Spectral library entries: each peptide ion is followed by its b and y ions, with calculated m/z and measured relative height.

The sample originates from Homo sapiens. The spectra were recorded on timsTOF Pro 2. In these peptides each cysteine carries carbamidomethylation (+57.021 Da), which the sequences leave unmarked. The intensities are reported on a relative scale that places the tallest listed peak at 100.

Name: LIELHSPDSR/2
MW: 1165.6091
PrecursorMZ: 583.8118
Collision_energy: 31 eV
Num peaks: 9
262.151 100 y2
356.218 39 b3
474.231 18 y4
561.263 66 y5
698.322 49 y6
790.446 41 b7
811.406 77 y7
905.473 52 b8
940.448 41 y8

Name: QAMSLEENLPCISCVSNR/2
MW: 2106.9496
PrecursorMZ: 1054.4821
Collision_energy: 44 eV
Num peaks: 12
376.194 33 y3
475.262 14 y4
635.293 33 y5
660.302 36 b6
722.325 17 y6
789.345 70 b7
903.388 36 b8
1016.472 66 b9
1092.492 100 y9
1448.662 34 y12
1577.705 14 y13
1633.702 51 b14

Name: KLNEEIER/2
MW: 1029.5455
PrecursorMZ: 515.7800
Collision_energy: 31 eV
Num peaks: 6
417.246 62 y3
546.288 78 y4
675.331 78 y5
727.398 57 b6
789.374 100 y6
902.458 32 y7

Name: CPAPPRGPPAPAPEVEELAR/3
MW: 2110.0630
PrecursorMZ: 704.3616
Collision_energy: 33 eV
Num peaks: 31
258.091 43 b2
329.128 90 b3
359.240 35 y3
417.208 24 b8 2+
423.222 12 y7 2+
465.734 51 b9 2+
471.748 89 y8 2+
488.283 55 y4
501.253 68 b10 2+
507.267 28 y9 2+
549.779 32 b11 2+
555.793 15 y10 2+
585.298 28 b12 2+
617.325 53 y5
679.334 12 b6
688.364 42 y13 2+
698.346 67 b14 2+
716.394 57 y6
843.452 44 y16 2+
845.436 62 y7
891.979 56 y17 2+
927.497 100 y18 2+
942.489 42 y8
976.023 67 y19 2+
1001.499 26 b10
1013.526 49 y9
1098.551 30 b11
1110.579 67 y10
1169.588 44 b12
1181.616 31 y11
1278.669 12 y12

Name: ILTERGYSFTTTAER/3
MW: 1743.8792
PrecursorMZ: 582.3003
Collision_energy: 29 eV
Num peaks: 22
304.162 13 y2
375.199 52 y3
476.246 34 y4
577.294 57 y5
584.803 16 b10 2+
613.367 13 b5
635.327 7 b11 2+
644.818 16 y11 2+
670.388 6 b6
678.342 47 y6
709.339 6 y12 2+
759.863 100 y13 2+
785.891 28 b14 2+
816.405 37 y14 2+
825.410 6 y7
912.442 14 y8
920.484 6 b8
1067.552 29 b9
1132.527 7 y10
1168.600 26 b10
1269.647 30 b11
1288.628 7 y11

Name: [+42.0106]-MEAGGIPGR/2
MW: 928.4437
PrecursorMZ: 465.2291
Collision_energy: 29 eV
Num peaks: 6
232.140 12 y2
329.193 98 y3
442.277 38 y4
488.181 25 b5
499.299 100 y5
601.265 39 b6

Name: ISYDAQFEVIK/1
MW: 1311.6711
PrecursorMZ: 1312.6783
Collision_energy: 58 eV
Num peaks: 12
359.265 41 y3
479.214 100 b4
488.308 83 y4
550.251 59 b5
635.376 34 y5
678.309 44 b6
825.378 80 b7
834.472 22 y7
954.420 47 b8
1053.489 44 b9
1166.573 71 b10
1199.594 73 y10

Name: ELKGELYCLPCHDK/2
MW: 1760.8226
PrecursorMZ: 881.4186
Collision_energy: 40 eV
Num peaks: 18
243.134 15 b2
262.140 34 y2
399.199 37 y3
428.250 100 b4
557.293 56 b5
559.229 25 y4
656.282 26 y5
670.377 35 b6
769.366 64 y6
833.440 51 b7
929.397 11 y7
993.471 11 b8
1092.460 12 y8
1106.555 15 b9
1203.608 54 b10
1205.544 15 y9
1391.608 71 y11
1519.703 28 y12

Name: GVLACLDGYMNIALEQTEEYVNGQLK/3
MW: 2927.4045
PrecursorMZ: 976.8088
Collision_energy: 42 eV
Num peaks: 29
270.181 42 b3
341.218 12 b4
388.255 43 y3
445.277 45 y4
475.751 100 y8 2+
501.249 10 b5
559.320 99 y5
590.796 52 y10 2+
614.333 56 b6
654.825 23 y11 2+
658.388 23 y6
719.346 24 y12 2+
729.360 47 b7
775.888 24 y13 2+
786.381 23 b8
821.452 29 y7
949.445 20 b9
950.494 64 y8
1079.537 90 y9
1158.047 22 y20 2+
1180.584 48 y10
1194.528 10 b11
1307.612 47 b12
1308.643 30 y11
1378.649 47 b13
1437.686 34 y12
1491.733 14 b14
1620.776 30 b15
1621.807 25 y14

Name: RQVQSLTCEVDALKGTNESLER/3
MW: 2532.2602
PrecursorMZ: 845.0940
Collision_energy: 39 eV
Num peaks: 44
285.167 10 b2
384.235 19 b3
407.233 14 b7 2+
417.246 27 y3
487.248 13 b8 2+
504.278 30 y4
512.294 32 b4
517.267 100 y9 2+
551.769 49 b9 2+
573.809 50 y10 2+
599.326 26 b5
601.303 32 b10 2+
609.328 57 y11 2+
633.320 16 y5
658.817 58 b11 2+
666.841 31 y12 2+
694.335 39 b12 2+
712.410 11 b6
716.376 4 y13 2+
747.363 8 y6
750.877 17 b13 2+
780.897 4 y14 2+
813.458 34 b7
843.436 4 b15 2+
848.411 28 y7
893.959 17 b16 2+
905.432 83 y8
911.436 9 y16 2+
973.488 10 b8
1011.494 10 y18 2+
1015.502 7 b18 2+
1033.527 21 y9
1059.018 23 b19 2+
1102.531 37 b9
1115.560 9 b20 2+
1146.611 27 y10
1180.082 21 b21 2+
1189.087 20 y21 2+
1201.599 16 b10
1217.648 4 y11
1316.626 17 b11
1332.675 9 y12
1387.663 41 b12
1500.748 31 b13

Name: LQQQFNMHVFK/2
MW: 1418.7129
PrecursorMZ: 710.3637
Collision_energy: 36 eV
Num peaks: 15
242.150 53 b2
294.181 75 y2
370.208 70 b3
393.250 88 y3
498.267 77 b4
530.309 66 y4
645.336 89 b5
661.349 56 y5
775.392 73 y6
922.460 100 y7
1027.478 39 b8
1050.519 16 y8
1126.546 75 b9
1178.578 70 y9
1273.615 16 b10